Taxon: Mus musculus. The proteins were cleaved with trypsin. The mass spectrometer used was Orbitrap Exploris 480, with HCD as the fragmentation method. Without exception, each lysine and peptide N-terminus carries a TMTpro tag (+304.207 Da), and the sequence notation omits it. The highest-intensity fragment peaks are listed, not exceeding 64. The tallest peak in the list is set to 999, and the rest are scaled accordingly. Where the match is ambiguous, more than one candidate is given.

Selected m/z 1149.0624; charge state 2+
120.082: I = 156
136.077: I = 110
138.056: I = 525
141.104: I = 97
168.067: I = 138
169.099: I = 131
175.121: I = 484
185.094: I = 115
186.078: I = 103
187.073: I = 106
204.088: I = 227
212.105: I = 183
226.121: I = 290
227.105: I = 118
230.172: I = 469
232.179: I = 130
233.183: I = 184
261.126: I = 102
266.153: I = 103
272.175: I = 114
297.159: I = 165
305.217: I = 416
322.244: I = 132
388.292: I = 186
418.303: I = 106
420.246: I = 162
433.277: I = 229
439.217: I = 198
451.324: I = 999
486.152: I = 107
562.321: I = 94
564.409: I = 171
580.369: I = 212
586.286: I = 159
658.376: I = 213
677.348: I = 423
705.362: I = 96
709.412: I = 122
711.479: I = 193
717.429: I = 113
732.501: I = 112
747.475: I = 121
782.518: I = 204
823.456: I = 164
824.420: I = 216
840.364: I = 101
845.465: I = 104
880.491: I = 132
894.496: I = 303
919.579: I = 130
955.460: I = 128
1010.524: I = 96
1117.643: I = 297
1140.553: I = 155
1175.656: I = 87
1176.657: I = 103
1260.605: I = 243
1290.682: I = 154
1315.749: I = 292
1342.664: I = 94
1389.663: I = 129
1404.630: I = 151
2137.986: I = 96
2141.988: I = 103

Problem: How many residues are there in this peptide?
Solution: 14 amino acid residues.

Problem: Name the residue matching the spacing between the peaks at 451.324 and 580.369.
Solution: With a residue mass of 129.043, glutamate (E) matches the gap of 129.045.

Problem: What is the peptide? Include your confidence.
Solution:
1) QEDFMTTMDANEEK (secure)

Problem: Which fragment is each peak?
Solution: 120.082 is immonium F, 305.217 is cleaved tag, 433.277 is b1, 451.324 is y1, 562.321 is b2, 580.369 is y2, 677.348 is b3, 709.412 is y3, 823.456 is y4, 824.420 is b4, 894.496 is y5, 955.460 is b5, 1140.553 is y7, 1342.664 is y9

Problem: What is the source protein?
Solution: Spectrin beta chain, non-erythrocytic 1 (Sptbn1, Q62261), residues 1211 to 1224.

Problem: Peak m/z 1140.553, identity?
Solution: The identity of the m/z 1140.553 peak is y7: the last 7 residues (MDANEEK), charge 1+.

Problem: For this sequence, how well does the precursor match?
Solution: The theoretical value, m/z 1149.0497, yields a relative error of +11.1 ppm.